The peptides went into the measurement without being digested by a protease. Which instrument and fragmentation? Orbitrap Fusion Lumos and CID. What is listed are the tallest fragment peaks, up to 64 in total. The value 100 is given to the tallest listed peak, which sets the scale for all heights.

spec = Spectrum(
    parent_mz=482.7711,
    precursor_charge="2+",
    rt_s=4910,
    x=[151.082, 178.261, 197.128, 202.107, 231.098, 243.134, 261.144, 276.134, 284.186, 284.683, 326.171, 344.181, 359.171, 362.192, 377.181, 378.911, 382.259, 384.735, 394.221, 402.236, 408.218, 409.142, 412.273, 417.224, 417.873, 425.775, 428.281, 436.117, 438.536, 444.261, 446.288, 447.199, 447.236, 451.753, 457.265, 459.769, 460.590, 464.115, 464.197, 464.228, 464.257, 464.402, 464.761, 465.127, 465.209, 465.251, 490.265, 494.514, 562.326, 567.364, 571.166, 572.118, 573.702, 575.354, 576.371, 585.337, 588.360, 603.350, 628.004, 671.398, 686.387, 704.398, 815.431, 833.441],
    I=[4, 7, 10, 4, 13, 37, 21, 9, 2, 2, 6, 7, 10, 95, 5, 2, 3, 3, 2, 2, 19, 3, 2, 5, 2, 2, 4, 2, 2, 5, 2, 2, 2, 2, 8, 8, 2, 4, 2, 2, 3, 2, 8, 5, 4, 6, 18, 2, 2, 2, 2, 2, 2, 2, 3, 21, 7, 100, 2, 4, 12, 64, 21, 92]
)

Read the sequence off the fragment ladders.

Precursor m/z 482.7711, charge 2+, neutral mass 963.528 Da.

Start at 19.018 (water plus a proton) and follow the y series from the C-terminus:
y2 261.144: +242.126 = a gap, perhaps E + L/I, or K + N
y3 362.192: +101.048 = T
y5 588.360: +226.168 = possibly L/I + L/I
Interval from the last y ion to the full peptide (MH+): 376.17 = a gap that this step does not resolve

With a proton (1.007) as the starting point, the b ladder from the N-terminus reads:
b2 276.134: +275.127 = a gap, perhaps F + Q, or K + M(+15.99)
b3 377.181: +101.047 = T
b4 490.265: +113.084 = L/I
b5 603.350: +113.085 = L/I
b6 704.398: +101.048 = T
b7 833.441: +129.043 = E
From the end of the b ladder to the whole peptide (MH+, less water): 113.08 = L/I

So far the sequence reads [275.127 Da]TLLTEL, with masses in place of the unread parts. L is written for L/I.

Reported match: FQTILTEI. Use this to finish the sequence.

- FQ: calculated 275.127, observed 275.127
The whole peptide comes to 963.528 Da, against 963.528 measured.

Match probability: 99%
What each peak is:
y2 261.144
y3 362.192
y5 588.360
b2 276.134
b3 377.181
b4 490.265
b5 603.350
b6 704.398
b7 833.441
y2-H2O 243.134
y3-H2O 344.181
y4-H2O 457.265
y6-H2O 671.398
b3-H2O 359.171
b5-H2O 585.337
b6-H2O 686.387
b7-H2O 815.431
a5 575.354
int. TE 231.098